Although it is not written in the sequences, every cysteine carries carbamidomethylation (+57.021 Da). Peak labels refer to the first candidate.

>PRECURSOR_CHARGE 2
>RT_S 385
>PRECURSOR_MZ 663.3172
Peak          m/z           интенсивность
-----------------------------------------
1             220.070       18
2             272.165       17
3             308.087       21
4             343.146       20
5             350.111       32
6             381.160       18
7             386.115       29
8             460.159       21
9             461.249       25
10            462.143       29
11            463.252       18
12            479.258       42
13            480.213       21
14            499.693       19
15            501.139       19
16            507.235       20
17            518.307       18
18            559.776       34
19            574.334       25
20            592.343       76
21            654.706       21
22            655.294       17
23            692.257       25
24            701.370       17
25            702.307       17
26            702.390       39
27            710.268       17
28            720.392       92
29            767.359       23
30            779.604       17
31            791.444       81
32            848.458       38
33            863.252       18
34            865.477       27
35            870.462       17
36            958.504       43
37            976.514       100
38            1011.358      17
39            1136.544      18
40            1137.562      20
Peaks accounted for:
350.111 → y3+
460.159 → y4-H2O+
461.249 → b4-H2O+
479.258 → b4+
559.776 → b10-H2O++
574.334 → b5-H2O+
592.343 → b5+
702.390 → b6-H2O+
848.458 → b8+
958.504 → b9-H2O+
976.514 → b9+
1136.544 → b10+
Leading candidate: EIVHIQAGQCGN, low; alternatively EIVHLQAGQCGN, low
Leucine and isoleucine cannot be told apart here.
Neutral mass: 1324.620 Da

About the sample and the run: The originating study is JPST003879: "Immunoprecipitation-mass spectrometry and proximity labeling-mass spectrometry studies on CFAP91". In terms of species, the sample is from Mus musculus. Digestion enzyme: trypsin.